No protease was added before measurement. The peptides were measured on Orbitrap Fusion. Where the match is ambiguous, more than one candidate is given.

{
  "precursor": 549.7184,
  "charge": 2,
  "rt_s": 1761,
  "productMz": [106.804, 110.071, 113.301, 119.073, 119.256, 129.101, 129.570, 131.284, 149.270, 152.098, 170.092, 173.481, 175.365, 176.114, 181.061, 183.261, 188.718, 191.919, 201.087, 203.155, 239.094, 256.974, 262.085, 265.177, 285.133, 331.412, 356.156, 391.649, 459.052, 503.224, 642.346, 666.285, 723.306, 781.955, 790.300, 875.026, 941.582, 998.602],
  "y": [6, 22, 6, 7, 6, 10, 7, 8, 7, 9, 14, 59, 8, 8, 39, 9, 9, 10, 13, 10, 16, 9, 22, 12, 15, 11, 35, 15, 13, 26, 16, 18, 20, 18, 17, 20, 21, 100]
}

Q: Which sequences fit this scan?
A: NM(ox)NGYFHEA [99%]

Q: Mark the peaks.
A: 110.071 immonium H; 201.087 y2-H2O; 262.085 b2; 356.156 y3; 503.224 y4; 666.285 y5; 723.306 y6

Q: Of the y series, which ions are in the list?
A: y3, y4, y5 and y6.

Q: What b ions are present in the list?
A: b2.

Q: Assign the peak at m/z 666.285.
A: m/z 666.285 is y5: the last 5 residues (YFHEA), charge 1+.